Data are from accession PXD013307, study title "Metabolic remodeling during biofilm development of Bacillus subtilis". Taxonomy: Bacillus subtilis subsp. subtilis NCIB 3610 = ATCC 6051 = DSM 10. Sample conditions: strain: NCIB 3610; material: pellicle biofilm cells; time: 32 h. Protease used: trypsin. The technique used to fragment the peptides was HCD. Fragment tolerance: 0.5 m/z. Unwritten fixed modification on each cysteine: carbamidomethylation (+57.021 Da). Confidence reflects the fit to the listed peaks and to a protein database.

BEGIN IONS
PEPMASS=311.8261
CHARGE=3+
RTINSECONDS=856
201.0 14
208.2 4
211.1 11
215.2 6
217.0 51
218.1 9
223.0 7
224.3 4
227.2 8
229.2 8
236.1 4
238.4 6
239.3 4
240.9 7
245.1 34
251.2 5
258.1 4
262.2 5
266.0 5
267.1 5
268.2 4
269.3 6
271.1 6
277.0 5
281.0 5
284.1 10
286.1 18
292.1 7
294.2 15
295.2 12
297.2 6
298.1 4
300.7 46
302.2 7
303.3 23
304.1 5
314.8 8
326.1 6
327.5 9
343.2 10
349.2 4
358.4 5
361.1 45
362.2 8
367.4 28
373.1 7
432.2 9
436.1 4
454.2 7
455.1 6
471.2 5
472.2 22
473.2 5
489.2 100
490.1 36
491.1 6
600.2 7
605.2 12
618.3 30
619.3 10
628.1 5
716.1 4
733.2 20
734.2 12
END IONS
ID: SLDEGERK
Confidence in the match: 0.98
PTMs: none
Calculated mass: 932.4563 Da
Mass error: +0.2 ppm
Backbone bonds with an ion: 5 of 7
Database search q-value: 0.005
Taxon: Bacillus subtilis
Neutral mass: 932.456 Da
Assigned peaks:
201.0  b2+
217.0  y3++
245.1  y4++
300.7  y5-H2O++
303.3  y2+
367.4  y6++
432.2  y3+
472.2  y4-NH3+
473.2  y4-NH3+ isotope
489.2  y4+
490.1  y4+ isotope
618.3  y5+
619.3  y5+ isotope
733.2  y6+
734.2  y6+ isotope